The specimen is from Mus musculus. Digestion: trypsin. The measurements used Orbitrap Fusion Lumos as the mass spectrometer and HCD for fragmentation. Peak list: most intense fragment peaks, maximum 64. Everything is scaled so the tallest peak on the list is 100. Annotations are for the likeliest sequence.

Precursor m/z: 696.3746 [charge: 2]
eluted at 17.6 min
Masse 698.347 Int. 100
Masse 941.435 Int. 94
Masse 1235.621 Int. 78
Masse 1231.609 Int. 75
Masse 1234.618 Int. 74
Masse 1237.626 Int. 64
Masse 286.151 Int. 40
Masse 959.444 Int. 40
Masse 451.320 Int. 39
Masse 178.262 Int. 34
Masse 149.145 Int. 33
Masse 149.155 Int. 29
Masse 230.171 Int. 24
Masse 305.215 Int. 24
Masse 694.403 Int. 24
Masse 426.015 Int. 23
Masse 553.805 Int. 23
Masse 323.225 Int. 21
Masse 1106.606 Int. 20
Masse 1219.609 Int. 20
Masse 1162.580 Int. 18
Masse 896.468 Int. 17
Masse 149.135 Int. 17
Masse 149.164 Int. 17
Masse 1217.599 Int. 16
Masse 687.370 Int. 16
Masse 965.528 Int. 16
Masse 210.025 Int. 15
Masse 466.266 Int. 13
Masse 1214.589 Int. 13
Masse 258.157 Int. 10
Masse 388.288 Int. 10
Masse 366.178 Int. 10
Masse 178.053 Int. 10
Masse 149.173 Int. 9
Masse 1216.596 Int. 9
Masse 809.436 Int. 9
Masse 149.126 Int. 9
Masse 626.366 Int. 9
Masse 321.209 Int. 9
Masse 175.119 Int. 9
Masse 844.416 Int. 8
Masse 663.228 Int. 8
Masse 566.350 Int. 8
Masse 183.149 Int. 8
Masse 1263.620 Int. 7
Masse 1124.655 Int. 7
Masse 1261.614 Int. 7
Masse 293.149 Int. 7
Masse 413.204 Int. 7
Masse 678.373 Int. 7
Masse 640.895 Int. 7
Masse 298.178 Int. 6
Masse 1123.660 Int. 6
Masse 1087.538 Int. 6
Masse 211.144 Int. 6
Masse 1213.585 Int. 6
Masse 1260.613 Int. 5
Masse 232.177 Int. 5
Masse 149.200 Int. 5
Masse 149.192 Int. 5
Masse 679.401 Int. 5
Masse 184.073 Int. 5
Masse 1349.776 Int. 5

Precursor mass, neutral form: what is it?
Using (m/z − 1.00728) × 2, the mass is 1390.735 Da.

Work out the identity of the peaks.
mz,ion
451.320,y1
566.350,y2
694.403,y3
809.436,y4
896.468,y5
1106.606,y7
553.805,y7²⁺
286.151,b2
698.347,b6
941.435,b8
366.178,b3-NH3
258.157,a2
687.370,parent-H2O²⁺
298.178,internal PLS
413.204,internal PLSD
305.215,whole tag

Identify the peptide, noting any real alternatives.
(+42.01)-SRPLSDQDK(+304.21)
Reliability: very high, 99%
Runners-up: none

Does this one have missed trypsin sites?
No.

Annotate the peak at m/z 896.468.
The peak at m/z 896.468 comes from y5, that is, the last 5 residues (SDQDK), charge 1+.